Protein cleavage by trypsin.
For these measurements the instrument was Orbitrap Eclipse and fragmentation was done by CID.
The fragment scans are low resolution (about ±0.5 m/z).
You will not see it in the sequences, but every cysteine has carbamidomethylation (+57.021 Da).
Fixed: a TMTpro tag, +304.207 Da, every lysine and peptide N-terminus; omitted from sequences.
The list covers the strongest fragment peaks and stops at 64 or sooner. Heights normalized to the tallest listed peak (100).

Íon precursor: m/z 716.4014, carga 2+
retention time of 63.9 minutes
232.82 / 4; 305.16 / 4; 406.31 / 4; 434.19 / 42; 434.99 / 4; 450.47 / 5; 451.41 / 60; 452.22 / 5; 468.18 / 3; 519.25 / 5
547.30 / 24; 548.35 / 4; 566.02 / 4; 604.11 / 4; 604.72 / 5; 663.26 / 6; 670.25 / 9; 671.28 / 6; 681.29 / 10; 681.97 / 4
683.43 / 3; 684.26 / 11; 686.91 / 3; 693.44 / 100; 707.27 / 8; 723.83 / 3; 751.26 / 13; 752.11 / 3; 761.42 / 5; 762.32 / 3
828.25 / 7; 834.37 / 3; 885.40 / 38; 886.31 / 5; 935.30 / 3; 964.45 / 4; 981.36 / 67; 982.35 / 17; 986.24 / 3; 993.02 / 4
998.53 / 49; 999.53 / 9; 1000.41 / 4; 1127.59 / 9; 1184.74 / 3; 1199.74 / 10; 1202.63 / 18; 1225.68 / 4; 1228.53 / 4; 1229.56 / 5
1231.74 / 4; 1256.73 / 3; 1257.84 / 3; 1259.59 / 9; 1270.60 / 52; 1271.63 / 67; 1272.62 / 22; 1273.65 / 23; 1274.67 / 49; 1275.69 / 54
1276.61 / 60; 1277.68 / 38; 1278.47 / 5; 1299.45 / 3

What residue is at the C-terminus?
Lysine (K).

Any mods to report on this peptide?
Yes. Present: formylation on S5.

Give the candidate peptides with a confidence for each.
{"EIGFS[Formyl]DK": "good"}

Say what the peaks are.
b1 = 434.19, y1 = 451.41, y1 M+1 = 452.22, a2 = 519.25, b2 = 547.30, y3-H2O = 663.26, y3 = 681.29, p-H2O++ = 707.27, b4 = 751.26, b4 M+1 = 752.11, y5 = 885.40, y5 M+1 = 886.31, b6-NH3 = 964.45, b6 = 981.36, b6 M+1 = 982.35, y6 = 998.53, y6 M+1 = 999.53

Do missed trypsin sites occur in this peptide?
None present.

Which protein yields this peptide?
Carbamoyl-phosphate synthase [ammonia], mitochondrial (Cps1, Q8C196), residues 909 to 915.

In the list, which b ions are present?
b1, b2, b4 and b6.

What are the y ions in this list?
y1, y3, y5 and y6.